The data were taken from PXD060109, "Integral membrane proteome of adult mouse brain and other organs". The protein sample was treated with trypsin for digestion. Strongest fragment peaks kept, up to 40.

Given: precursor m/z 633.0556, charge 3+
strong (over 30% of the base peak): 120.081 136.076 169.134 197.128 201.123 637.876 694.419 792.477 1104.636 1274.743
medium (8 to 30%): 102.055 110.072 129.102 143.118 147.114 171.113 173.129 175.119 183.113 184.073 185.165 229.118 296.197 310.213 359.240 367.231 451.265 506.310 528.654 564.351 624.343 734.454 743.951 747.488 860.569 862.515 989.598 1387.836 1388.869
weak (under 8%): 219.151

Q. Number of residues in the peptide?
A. Number of residues: 17.

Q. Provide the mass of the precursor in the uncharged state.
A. With 1.00728 as the proton mass, (m/z − 1.00728) × 3 = 1896.145 Da.

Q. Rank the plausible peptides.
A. ISLPVIGLDELLKFIAR 99%

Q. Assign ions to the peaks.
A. 102.055 immonium E; 120.081 immonium F; 169.134 int(PV-CO); 173.129 a2; 175.119 y1; 183.113 b2-H2O; 197.128 int(PV); 201.123 b2; 229.118 int(LD); 296.197 b3-H2O; 310.213 int(LPV); 359.240 y3; 367.231 int(PVIG); 506.310 y4; 528.654 y14^3+; 637.876 y11^2+; 694.419 y12^2+; 743.951 y13^2+; 747.488 y6; 792.477 y14^2+; 860.569 y7; 1104.636 y9; 1274.743 y11; 1387.836 y12
Probable co-eluting peptide: GLYQGFSVSVQGIIIYR [z=3] - 171.113 b2; 451.265 y3; 564.351 y4; 734.454 y6; 862.515 y7